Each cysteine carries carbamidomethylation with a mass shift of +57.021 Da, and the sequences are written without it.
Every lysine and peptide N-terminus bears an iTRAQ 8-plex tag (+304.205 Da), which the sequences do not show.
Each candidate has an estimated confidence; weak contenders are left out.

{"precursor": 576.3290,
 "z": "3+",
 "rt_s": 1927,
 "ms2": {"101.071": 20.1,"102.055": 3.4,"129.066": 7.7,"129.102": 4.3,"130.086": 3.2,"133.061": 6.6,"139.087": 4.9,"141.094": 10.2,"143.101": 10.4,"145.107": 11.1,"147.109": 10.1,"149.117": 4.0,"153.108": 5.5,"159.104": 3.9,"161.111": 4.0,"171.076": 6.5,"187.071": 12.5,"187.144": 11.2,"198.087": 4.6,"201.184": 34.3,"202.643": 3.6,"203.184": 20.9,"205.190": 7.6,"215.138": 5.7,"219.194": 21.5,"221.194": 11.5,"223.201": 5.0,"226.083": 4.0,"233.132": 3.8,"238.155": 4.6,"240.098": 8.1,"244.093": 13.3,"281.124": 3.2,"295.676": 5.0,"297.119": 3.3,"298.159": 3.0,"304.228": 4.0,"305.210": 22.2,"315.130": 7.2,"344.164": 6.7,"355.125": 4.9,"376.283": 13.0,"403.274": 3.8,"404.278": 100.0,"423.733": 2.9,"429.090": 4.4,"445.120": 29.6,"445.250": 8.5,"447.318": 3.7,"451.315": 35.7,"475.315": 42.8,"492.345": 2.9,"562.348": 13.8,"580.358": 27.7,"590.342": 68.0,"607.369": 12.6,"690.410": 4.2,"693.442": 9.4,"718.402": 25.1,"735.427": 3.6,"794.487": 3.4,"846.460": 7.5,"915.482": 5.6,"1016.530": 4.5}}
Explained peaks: 101.07 (imm. Q), 102.06 (imm. E), 187.07 (int(AD)), 187.14 (int(TL-CO)), 215.14 (int(TL)), 244.09 (int(DQ)), 305.21 (intact tag), 315.13 (int(ADQ)), 376.28 (a1), 404.28 (b1), 447.32 (a2), 451.32 (y1), 475.32 (b2), 562.35 (a3), 580.36 (y2), 590.34 (b3), 690.41 (a4), 693.44 (y3), 718.40 (b4), 794.49 (y4), 846.46 (b5), 915.48 (b6-H2O), 1016.53 (b7-H2O)
Assignment: VADQQSTLEK, 99%
Formula: C60[13C]14H127N19[15N]2O25; Precursor mass error: -4.1 ppm; Explained intensity: 59%; Backbone bonds with an ion: 9 of 9; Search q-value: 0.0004; Order not fixed by the main ion series: none

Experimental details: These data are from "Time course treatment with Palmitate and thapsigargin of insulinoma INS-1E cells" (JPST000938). The sample was sourced from Rattus rattus. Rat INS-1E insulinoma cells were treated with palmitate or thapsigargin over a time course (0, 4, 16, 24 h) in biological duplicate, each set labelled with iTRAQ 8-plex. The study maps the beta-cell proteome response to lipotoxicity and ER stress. Conditions of this sample: material: INS-1E insulinoma cells; strain: INS-1E. Cleaved with trypsin. Mass spectrometer LTQ Orbitrap Velos, fragmentation HCD.